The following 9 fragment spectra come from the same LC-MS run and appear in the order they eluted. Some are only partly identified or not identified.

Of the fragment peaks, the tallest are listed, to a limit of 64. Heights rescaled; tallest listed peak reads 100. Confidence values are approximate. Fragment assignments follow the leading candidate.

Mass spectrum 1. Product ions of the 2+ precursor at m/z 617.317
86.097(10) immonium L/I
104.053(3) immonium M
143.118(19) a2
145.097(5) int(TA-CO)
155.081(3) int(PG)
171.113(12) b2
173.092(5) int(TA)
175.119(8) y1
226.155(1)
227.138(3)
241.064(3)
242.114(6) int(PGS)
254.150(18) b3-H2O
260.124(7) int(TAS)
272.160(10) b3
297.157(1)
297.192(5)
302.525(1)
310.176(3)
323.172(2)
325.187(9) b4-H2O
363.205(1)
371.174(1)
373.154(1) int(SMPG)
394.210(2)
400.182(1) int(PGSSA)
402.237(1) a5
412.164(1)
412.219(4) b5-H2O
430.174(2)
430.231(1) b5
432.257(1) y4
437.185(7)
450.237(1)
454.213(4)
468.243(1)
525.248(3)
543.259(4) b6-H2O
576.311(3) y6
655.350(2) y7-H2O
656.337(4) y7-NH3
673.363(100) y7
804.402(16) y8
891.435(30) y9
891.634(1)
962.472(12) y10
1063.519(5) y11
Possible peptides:
  GLTASMPGSSAVR - 99%
PTMs: none
Monoisotopic mass: 1232.6183 Da
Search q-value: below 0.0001

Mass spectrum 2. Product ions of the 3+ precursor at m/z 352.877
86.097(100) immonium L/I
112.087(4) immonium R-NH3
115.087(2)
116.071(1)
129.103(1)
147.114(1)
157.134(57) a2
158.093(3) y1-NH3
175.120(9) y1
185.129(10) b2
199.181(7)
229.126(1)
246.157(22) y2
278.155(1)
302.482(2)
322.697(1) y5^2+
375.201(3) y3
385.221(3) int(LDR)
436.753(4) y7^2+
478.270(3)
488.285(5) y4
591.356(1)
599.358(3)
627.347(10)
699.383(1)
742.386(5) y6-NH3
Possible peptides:
  ALLDRLEAR - 99%
PTMs: none
Monoisotopic mass: 1055.6087 Da
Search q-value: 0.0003

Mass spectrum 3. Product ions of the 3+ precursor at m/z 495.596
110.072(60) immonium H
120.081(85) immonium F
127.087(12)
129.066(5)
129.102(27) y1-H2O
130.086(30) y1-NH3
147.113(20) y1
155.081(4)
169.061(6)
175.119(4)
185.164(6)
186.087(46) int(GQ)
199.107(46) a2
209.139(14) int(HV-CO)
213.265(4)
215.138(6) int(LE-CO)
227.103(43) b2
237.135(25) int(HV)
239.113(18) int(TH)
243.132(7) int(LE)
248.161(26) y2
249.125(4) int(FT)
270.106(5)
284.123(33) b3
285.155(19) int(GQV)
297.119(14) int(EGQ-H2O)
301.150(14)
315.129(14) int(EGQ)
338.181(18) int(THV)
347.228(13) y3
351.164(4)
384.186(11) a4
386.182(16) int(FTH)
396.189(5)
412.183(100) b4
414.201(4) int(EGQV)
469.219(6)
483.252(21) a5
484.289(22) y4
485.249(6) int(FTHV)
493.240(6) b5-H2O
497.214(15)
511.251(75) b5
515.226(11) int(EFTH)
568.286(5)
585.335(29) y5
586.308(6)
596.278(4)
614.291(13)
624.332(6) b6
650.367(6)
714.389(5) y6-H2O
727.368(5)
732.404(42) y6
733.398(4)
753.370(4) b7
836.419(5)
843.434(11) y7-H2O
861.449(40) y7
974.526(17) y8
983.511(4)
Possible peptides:
  PEGQVLEFTHVTK - 99%
PTMs: none
Monoisotopic mass: 1483.7671 Da
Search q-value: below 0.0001

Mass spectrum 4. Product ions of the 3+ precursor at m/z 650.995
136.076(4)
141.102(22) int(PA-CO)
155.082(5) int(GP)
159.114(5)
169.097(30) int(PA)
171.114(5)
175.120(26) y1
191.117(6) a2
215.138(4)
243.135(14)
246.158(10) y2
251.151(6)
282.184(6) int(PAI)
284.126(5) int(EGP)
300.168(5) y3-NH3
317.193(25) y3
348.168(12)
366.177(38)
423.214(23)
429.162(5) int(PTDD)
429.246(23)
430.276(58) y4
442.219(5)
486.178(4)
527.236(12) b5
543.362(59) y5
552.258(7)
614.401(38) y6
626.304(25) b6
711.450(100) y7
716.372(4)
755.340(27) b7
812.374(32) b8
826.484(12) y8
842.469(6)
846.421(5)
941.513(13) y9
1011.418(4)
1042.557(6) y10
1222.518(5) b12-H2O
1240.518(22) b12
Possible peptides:
  AFNHGVEGPTDDPAILAAR - 99%
PTMs: none
Monoisotopic mass: 1949.9595 Da
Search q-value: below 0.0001

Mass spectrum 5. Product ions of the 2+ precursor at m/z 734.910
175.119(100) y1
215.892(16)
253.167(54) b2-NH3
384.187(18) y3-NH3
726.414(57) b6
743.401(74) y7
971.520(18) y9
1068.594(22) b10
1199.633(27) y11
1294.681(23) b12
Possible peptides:
  IRVELDLTGAPER - 90%
PTMs: none
Monoisotopic mass: 1467.8045 Da
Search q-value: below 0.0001

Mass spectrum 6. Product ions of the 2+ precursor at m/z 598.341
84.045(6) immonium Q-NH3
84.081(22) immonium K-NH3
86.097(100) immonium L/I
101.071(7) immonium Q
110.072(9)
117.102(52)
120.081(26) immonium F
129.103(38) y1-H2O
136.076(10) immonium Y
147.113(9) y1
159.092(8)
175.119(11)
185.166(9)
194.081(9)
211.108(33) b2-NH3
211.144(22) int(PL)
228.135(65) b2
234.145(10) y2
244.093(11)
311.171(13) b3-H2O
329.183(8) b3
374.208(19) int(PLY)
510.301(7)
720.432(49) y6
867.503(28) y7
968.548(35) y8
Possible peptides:
  VQTFPLYLSK - 99%
PTMs: none
Monoisotopic mass: 1194.6649 Da
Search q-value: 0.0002

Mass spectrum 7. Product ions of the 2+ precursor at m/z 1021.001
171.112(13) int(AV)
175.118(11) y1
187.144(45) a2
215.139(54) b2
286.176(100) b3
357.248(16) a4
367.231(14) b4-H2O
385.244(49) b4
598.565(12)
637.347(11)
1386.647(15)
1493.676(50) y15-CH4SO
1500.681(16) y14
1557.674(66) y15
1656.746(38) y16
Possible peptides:
  TIAVVGGGDSAM(+15.99)EEATFLTR - 90%
PTMs: oxidation on M12
Monoisotopic mass: 2039.9834 Da
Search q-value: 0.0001

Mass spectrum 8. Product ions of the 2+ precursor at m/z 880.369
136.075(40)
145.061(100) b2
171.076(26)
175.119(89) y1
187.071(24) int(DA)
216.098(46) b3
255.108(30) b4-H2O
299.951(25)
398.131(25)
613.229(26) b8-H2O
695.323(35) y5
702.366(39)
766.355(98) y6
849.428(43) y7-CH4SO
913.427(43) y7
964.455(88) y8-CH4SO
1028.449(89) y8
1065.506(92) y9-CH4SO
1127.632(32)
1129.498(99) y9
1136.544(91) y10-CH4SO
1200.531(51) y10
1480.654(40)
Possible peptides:
  SGAGGDDATDFAEM(+15.99)LMR - 50%
  SGAGGDDATDFAEMLM(+15.99)R - 45%
Positional isomers that this scan does not fully resolve.

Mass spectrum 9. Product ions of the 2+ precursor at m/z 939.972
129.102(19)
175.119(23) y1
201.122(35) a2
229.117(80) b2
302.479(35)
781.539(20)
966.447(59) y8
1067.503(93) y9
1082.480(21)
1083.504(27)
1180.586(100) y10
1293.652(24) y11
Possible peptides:
  EVLDEILTAEFDESIR - 90%
PTMs: none
Monoisotopic mass: 1877.9258 Da
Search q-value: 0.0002

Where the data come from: The specimen is from Microbacterium sp. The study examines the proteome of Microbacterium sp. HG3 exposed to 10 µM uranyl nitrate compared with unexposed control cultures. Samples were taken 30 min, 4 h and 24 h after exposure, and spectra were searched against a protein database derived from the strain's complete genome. Conditions of this sample: strain: HG3. The protein sample was treated with trypsin for digestion. The measurements were made on Q Exactive HF.